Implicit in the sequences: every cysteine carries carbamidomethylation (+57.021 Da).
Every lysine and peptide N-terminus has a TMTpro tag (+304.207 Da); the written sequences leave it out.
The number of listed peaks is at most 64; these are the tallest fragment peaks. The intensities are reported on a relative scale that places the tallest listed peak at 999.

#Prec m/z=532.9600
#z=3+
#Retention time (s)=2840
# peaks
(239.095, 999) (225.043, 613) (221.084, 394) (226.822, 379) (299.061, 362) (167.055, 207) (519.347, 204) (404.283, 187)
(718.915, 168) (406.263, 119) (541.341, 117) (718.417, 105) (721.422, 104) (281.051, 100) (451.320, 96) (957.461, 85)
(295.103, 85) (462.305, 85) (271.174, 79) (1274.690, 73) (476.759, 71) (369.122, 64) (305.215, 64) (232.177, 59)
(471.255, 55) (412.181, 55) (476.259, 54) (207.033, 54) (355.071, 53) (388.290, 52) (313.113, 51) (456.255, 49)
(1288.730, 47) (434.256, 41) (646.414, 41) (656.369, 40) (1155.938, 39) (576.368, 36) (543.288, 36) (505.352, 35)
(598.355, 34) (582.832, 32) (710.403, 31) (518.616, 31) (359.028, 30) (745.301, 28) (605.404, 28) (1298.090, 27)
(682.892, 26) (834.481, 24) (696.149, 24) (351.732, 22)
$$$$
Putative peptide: VHVDGELSPPSR
Estimated confidence: strong, 90%
Modifications: only the fixed ones; Theoretical neutral mass: 1595.8592 Da; Precursor mass error: -0.6 ppm; Share of listed intensity explained: 12%; Cleavages seen: 6 of 11; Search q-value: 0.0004; Organism: Bdellovibrio bacteriovorus; Precursor neutral mass: 1595.858 Da; Stretches of unproven order: D4-E6, P9-R12
Peak annotations: y4+ = 456.26; y5+ +S = 543.29; y6+ +L = 656.37; y9+ +DGE = 957.46; b1+ +V = 404.28; b2+ +H = 541.34; b2++ = 271.17; b6++ = 471.26; intact tag = 305.22

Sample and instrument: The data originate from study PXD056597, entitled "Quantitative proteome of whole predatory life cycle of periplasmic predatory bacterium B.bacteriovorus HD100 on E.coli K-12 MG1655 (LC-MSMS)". Organism: Bdellovibrio bacteriovorus HD100. Sample details: strain: HD100 and K-12 MG1655; material: cell pellet; genotype: wild type; medium: Ca/HEPES buffer. Digestion of the proteins employed trypsin. Which instrument? Orbitrap Fusion Lumos.